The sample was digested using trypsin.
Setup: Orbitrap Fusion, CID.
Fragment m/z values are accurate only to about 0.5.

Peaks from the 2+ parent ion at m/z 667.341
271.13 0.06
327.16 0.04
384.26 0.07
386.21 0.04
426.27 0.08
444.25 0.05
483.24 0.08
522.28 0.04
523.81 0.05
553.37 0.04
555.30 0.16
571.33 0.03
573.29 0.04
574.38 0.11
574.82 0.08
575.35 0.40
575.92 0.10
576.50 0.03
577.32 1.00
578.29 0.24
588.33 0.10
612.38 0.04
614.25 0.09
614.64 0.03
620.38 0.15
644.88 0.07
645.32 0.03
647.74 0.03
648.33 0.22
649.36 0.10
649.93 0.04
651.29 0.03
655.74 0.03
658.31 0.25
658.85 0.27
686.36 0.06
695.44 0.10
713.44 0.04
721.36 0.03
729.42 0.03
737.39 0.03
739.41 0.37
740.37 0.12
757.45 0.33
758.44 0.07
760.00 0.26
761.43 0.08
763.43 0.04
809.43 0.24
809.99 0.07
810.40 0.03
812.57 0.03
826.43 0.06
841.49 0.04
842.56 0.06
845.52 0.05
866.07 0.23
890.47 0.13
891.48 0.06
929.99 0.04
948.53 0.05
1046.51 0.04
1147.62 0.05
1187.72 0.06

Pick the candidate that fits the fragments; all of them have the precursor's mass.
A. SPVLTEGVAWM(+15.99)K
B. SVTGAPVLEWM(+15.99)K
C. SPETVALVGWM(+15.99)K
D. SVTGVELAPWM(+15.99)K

(D)

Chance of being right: 0.99
What each peak is: b4-H2O = 327.16, b5-H2O = 426.27, b5 = 444.25, y9²⁺ = 523.81, b6-H2O = 555.30, b6 = 573.29, y10²⁺ = 574.38, y4 = 577.32, y4 13C = 578.29, y5 = 648.33, y5 13C = 649.36, prec-H2O²⁺ = 658.31, b7 = 686.36, a8 = 729.42, b8-H2O = 739.41, b8-H2O 13C = 740.37, b8 = 757.45, b8 13C = 758.44, y6 = 761.43, y7 = 890.47, y7 13C = 891.48, y9 = 1046.51, y10 = 1147.62, b11 = 1187.72